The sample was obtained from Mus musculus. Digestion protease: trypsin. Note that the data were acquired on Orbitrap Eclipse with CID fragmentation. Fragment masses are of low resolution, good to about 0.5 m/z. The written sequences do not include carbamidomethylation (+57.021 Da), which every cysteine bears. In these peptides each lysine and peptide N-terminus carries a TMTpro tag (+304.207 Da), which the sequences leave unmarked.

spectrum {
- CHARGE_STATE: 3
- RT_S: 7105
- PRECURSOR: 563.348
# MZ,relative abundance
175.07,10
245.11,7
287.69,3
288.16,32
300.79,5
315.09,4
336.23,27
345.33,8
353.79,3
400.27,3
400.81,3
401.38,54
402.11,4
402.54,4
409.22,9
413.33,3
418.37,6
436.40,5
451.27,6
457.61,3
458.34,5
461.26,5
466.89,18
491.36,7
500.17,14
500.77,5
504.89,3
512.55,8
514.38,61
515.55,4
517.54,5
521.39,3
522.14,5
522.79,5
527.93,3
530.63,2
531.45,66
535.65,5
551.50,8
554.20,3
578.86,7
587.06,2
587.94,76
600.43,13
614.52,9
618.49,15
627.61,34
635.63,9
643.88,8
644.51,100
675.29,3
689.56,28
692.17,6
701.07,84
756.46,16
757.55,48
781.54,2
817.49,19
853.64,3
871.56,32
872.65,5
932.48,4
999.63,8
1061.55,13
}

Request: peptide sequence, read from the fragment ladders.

The precursor is at m/z 563.348, its charge is 3+, and its neutral mass is 1687.022 Da.

y ions in order from the C-terminus, measured from water plus a proton (19.018):
y1 175.07: +156.05 = R
y2 288.16: +113.09 = L/I
y3 401.38: +113.22 = L/I
y4 514.38: +113.00 = L/I
y5 627.61: +113.23 = L/I
y6 756.46: +128.85 = E
y7 871.56: +115.10 = D
y8 999.63: +128.07 = Q
Spacing between the final y ion and MH+: 688.40 = a gap, left open

We read the b series from the N-terminus, starting from a proton (1.007):
b1 418.37: +417.36 = L/I with the terminal +304.21
b3 618.49: +200.12 = a mass that would fit A + E, or L/I + S, or T + V
b4 689.56: +71.07 = A
b5 817.49: +127.93 = Q
b6 932.48: +114.99 = D
b7 1061.55: +129.07 = E

So far the sequence reads L[200.12 Da]AQDELLLLR, with masses in place of the unread parts. L = Leu or Ile.

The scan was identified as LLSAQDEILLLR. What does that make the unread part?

200.12 = LS (calculated 200.116)
Whole peptide: calculated 1687.020 Da, measured 1687.022.

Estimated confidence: 99%
Labelled peaks: 175.07 -> y1; 288.16 -> y2; 401.38 -> y3; 409.22 -> b5(2+); 418.37 -> b1; 436.40 -> y7(2+); 466.89 -> b6(2+); 500.17 -> y8(2+); 514.38 -> y4; 515.55 -> y4+i; 531.45 -> b2 or b7(2+); 587.94 -> b8(2+); 600.43 -> b3-H2O; 618.49 -> b3; 627.61 -> y5; 635.63 -> b9-H2O(2+) or y11(2+); 644.51 -> b9(2+); 689.56 -> b4; 701.07 -> b10(2+); 756.46 -> y6; 757.55 -> b11(2+); 817.49 -> b5; 871.56 -> y7; 872.65 -> y7+i; 932.48 -> b6; 999.63 -> y8; 1061.55 -> b7